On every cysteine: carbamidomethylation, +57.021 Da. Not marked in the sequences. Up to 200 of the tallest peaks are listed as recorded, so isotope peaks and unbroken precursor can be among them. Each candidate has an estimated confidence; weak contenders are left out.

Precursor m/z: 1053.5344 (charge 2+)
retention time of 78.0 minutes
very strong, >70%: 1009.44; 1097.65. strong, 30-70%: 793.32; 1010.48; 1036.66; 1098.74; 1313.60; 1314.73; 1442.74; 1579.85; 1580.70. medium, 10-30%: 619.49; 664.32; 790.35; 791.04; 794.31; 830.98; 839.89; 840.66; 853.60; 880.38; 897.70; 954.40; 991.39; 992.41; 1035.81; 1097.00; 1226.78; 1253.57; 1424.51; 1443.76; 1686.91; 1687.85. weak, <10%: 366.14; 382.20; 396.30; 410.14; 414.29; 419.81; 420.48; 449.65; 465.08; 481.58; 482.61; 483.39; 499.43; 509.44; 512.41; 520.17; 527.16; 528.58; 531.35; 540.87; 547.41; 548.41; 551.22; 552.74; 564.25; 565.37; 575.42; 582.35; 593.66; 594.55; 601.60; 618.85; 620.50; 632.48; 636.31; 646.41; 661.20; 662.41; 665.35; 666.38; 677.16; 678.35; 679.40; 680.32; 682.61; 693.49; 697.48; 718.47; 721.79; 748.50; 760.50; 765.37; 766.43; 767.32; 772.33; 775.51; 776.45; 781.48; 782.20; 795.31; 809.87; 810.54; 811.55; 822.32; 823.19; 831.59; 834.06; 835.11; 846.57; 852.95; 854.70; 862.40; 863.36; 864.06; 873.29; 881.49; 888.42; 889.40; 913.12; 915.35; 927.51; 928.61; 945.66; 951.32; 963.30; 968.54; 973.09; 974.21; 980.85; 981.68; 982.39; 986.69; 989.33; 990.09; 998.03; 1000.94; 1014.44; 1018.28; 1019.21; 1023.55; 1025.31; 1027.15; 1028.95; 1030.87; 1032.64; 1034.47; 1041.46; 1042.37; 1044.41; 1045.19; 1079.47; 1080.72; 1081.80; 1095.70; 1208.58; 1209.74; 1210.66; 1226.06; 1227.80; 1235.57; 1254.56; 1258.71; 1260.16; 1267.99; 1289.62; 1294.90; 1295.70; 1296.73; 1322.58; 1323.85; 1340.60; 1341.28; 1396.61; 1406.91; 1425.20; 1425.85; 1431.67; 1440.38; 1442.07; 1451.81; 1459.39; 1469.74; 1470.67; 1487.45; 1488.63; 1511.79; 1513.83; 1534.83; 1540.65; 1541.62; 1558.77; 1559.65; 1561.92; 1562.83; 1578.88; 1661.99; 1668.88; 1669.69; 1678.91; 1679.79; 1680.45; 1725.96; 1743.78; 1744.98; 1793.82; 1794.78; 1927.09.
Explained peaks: b5-H2O (410.14), y4 (420.48), y5-NH3 (531.35), y6 (619.49), y6 M+1 (620.50), a7 (636.31), b7-H2O (646.41), b7 (664.32), b7 M+1 (665.35), y7-H2O (748.50), a8 (765.37), y7 (766.43), y7 M+1 (767.32), b8-H2O (775.51), b8-H2O M+1 (776.45), y14++ (790.35), b8 (793.32), b8 M+1 (794.31), y15-H2O++ (830.98), y15++ (839.89), y8 (853.60), y8 M+1 (854.70), b9-H2O (862.40), b9-H2O M+1 (863.36), b9 (880.38), b9 M+1 (881.49), y16++ (897.70), y17++ (954.40), b10-H2O (991.39), b10-H2O M+1 (992.41), b10 (1009.44), b10 M+1 (1010.48), y10 (1097.65), y10 M+1 (1098.74), y11-H2O (1208.58), y11 (1226.78), y11 M+1 (1227.80), b12 (1253.57), b12 M+1 (1254.56), y12-H2O (1295.70), y12 (1313.60), y12 M+1 (1314.73), b13-H2O (1322.58), b13 (1340.60), y13 (1442.74), y13 M+1 (1443.76), b14-H2O (1469.74), b14-H2O M+1 (1470.67), b15-H2O (1540.65), b15-H2O M+1 (1541.62), b15 (1558.77), b15 M+1 (1559.65), y14-NH3 (1562.83), y14 (1579.85), y14 M+1 (1580.70), b16-H2O (1668.88), b16-NH3 (1669.69), y15 (1678.91), y15 M+1 (1679.79), b16 (1686.91), b16 M+1 (1687.85), b17-H2O (1725.96), b17 (1743.78), b17 M+1 (1744.98), y16 (1793.82), y16 M+1 (1794.78)
Best hit: GAALDVHESEPFSFAQGPLK[Label:13C(6)]
Conf.: 99%
Modified residues: a heavy SILAC label on K20
Elemental formula: C89[13C]6H142N24O30
Theoretical neutral mass: 2105.0525 Da
Precursor mass error: +0.8 ppm
Share of listed intensity explained: 68%
Bond coverage: 14 of 19
From protein: C-terminal-binding protein 2 (Ctbp2, P56546)

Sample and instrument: Taxon: Mus musculus. Recorded for this sample: strain: TtT/GF; material: cultured cells; silac mix: vehicle (light) and TGFβ (heavy); fraction: fraction 5. The protease here was trypsin. MS/MS acquired on LTQ Orbitrap. Fragments were measured at unit resolution, so match them within 0.5 m/z.